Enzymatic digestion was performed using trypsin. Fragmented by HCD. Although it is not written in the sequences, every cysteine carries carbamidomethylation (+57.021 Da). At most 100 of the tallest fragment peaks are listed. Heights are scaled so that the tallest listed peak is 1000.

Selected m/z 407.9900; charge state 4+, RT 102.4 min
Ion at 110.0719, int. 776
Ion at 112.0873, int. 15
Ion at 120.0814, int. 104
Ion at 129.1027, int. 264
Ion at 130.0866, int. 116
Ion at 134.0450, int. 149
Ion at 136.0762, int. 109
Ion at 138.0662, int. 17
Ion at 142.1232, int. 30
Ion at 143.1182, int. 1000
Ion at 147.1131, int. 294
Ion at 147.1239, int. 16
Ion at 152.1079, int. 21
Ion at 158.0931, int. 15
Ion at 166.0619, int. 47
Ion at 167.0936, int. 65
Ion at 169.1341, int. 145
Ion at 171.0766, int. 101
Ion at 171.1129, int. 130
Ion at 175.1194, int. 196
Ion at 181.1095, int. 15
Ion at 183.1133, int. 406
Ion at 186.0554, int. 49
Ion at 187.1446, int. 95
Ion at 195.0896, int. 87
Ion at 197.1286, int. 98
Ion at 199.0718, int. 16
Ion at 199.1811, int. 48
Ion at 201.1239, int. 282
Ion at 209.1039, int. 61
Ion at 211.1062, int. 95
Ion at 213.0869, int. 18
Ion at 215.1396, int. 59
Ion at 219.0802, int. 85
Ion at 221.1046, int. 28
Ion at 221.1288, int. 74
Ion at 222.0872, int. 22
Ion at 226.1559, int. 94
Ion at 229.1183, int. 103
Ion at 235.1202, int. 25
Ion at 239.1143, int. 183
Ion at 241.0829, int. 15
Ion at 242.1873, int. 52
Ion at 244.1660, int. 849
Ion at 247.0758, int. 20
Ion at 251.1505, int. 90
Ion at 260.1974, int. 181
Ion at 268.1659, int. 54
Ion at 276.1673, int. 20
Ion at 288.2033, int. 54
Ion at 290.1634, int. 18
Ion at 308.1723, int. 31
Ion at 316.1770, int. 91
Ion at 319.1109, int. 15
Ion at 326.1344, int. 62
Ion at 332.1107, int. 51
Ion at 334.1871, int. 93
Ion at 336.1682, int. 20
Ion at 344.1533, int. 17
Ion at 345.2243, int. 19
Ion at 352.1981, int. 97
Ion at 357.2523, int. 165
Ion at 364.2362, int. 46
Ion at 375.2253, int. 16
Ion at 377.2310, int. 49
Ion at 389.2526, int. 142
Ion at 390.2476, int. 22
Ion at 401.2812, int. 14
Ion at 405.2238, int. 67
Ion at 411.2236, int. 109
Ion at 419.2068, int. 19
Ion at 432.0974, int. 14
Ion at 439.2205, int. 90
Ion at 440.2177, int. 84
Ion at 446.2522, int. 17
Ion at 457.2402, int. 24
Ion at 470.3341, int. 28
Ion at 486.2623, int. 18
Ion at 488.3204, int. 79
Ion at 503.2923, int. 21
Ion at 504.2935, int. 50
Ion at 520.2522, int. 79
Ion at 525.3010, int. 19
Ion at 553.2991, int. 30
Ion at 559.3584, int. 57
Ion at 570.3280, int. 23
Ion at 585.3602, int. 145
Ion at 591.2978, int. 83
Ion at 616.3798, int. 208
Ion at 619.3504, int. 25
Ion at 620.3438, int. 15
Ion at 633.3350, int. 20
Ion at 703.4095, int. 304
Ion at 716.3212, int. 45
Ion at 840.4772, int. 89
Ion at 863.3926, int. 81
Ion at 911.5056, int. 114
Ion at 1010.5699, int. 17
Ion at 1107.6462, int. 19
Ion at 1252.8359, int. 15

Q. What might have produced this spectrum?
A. GLLTHPVAHSGASILR, probability 0.90

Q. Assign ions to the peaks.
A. 110.0719 (H immonium), 112.0873 (R-NH3 immonium), 143.1182 (a2), 158.0931 (y1-NH3), 171.1129 (b2), 175.1194 (y1), 268.1659 (internal PVA), 288.2033 (y2), 308.1723 (internal VAH), 334.1871 (internal HPV), 336.1682 (internal THP), 352.1981 (internal LTH), 401.2812 (y3), 405.2238 (internal HPVA), 488.3204 (y4), 504.2935 (b5-H2O), 559.3584 (y5), 616.3798 (y6), 619.3504 (b6), 703.4095 (y7), 840.4772 (y8), 911.5056 (y9), 1010.5699 (y10)

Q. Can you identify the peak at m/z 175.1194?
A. The peak at m/z 175.1194 is y1: the last residue (R), charge 1+.

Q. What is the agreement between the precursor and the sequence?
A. The calculated m/z comes out at 407.9862, for an error of +9.2 ppm.

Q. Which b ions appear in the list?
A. b2 and b6.